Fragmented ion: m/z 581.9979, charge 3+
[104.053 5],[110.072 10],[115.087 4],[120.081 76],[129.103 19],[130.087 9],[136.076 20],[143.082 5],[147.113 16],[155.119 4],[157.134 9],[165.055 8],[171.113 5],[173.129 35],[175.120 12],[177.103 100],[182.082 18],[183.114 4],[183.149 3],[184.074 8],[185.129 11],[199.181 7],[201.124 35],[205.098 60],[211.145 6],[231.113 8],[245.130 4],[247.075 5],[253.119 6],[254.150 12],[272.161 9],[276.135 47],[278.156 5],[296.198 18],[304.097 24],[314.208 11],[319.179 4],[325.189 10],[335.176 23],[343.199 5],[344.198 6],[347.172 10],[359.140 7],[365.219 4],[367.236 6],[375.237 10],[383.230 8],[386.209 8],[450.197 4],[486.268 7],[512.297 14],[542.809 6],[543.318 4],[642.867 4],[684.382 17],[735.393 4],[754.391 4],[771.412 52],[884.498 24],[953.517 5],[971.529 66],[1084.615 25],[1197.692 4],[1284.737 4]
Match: GFAALSLLSLSTAHSLR (almost certain, 99%)
PTMs: none
Calculated monoisotopic mass: 1742.9679 Da
Error: +2.3 ppm
Intensity explained: 74%
Backbone bonds with an ion: 13 of 16
Organism: Neurospora crassa
Neutral mass: 1742.972 Da
Order not fixed by the main ion series: G1-F2, T12-A13, S15-L16
Labelled peaks:
immonium H: 110.072
int. AA-CO: 115.087
immonium F: 120.081
int. AA: 143.082
int. AL-CO: 157.134
int. LS-CO: 173.129
y1: 175.120
a2: 177.103
int. LS-H2O: 183.114
int. AL: 185.129
int. LS: 201.124
b2: 205.098
int. ALS-H2O: 254.150
int. ALS: 272.161
b3: 276.135
int. LSL-H2O: 296.198
int. LSL: 314.208
a4: 319.179
int. AALS: 343.199
b4: 347.172
y3: 375.237
y7++: 386.209
y9++: 486.268
y4: 512.297
y10++: 542.809
y12++: 642.867
y6: 684.382
y7-NH3: 754.391
y7: 771.412
y8: 884.498
y9-H2O: 953.517
y9: 971.529
y10: 1084.615
y11: 1197.692
y12: 1284.737

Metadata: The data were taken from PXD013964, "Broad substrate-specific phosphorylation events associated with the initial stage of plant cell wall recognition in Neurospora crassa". The sample was obtained from Neurospora crassa. Recorded for this sample: strain: FGSC 2489; genotype: wild type; medium: Vogel's salts, pre-grown on 2% sucrose; treatment: cellobiose; dose: 0.5%; time: 2 minute. The peptides come from proteins digested with trypsin. Data acquired on Q Exactive.